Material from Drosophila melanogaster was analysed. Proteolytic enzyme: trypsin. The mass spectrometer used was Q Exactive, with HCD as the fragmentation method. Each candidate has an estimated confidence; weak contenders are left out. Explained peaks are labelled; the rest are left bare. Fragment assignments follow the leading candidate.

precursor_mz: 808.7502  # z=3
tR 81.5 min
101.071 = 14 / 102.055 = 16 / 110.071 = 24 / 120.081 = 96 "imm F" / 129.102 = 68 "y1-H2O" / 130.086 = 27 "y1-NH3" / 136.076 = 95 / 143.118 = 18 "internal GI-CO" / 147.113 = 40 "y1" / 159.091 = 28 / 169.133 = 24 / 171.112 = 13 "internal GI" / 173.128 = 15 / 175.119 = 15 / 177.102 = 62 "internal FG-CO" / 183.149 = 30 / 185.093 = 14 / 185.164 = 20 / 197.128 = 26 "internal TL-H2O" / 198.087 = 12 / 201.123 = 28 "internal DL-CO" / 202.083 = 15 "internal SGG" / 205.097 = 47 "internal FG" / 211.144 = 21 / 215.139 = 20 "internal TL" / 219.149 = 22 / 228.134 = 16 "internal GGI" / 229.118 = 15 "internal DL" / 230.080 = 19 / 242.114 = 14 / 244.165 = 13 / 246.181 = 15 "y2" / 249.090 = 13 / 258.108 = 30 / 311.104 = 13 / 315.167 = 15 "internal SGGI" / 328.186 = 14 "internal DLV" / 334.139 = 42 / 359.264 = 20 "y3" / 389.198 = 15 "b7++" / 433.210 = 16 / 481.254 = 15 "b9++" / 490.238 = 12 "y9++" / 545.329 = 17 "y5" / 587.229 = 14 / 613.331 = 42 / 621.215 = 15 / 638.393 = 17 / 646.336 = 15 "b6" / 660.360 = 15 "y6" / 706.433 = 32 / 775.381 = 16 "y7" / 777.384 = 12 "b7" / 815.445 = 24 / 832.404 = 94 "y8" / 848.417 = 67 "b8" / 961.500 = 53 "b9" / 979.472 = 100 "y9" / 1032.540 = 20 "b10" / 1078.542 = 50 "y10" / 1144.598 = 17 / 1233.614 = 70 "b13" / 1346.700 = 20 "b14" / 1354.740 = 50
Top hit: KSTLTDMAIASGGIVFGDDADLVK [0.99]
Modified residues: none
Elemental formula: C105H174N26O37S
Mass error: +1.4 ppm
Explained intensity: 61%
Backbone bonds with an ion: 15 of 23
Organism: Drosophila melanogaster
Order taken from the database: K1-D6, S11-G13, A20-D21